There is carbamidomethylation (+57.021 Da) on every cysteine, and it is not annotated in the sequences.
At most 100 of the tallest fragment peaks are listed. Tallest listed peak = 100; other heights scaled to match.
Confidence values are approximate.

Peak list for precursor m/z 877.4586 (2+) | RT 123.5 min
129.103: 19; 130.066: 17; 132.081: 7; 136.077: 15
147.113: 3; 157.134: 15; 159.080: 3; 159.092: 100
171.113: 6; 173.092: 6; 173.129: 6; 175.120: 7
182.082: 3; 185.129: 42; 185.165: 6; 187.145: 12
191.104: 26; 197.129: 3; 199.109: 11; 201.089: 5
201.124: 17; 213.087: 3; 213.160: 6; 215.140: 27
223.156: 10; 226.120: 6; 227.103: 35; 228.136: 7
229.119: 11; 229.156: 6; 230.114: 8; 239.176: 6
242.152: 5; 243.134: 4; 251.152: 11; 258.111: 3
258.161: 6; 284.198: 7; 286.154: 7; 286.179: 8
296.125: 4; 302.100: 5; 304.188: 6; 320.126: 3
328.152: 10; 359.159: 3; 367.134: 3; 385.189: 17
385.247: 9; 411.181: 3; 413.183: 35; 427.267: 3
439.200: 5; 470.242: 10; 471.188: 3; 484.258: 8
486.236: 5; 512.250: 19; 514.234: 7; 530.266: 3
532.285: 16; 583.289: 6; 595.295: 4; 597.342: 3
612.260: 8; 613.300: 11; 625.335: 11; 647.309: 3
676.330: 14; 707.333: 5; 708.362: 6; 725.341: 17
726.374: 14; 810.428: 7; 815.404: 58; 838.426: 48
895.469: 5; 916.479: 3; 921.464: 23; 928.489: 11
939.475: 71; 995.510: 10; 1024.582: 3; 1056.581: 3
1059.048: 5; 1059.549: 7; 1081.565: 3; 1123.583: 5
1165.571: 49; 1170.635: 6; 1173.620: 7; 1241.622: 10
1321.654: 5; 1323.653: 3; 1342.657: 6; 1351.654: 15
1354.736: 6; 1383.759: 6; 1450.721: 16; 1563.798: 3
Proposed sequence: HICGGSLITPEWVLTA
Confidence: 99%
PTMs: only the fixed ones
Mass error: +9.0 ppm
Precursor neutral mass: 1752.903 Da
Specificity: one end was not made by the enzyme
Order not fixed by the main ion series: H1-I2, G4-S6, P10-E11, T15-A16
Peak annotations:
159.092  Imm-W
173.092  y2-H2O
191.104  y2
223.156  a2
251.152  b2
286.179  y3-H2O
304.188  y3
328.152  TPE internal
385.247  y4-H2O
411.181  b3
413.183  PEW internal
470.242  b9++
512.250  PEWV internal
514.234  TPEW internal
583.289  b11++
612.260  b6
625.335  PEWVL internal
676.330  b12++
707.333  b7-H2O
725.341  b7
810.428  a8
838.426  b8
916.479  y8
921.464  b9-H2O
939.475  b9
1165.571  b11
1323.653  a12
1351.654  b12
1450.721  b13
1563.798  b14

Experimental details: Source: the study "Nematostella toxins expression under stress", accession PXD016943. Sample species: Nematostella vectensis. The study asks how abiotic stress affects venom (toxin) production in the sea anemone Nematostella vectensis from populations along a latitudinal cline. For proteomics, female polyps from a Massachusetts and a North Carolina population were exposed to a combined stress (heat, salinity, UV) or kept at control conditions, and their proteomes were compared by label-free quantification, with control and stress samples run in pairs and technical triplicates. Sample conditions: material: whole polyps (3 females pooled); strain: North Carolina population; treatment: control (20 °C, normal conditions). The proteins underwent trypsin digestion. Data were collected with HCD fragmentation on Q Exactive.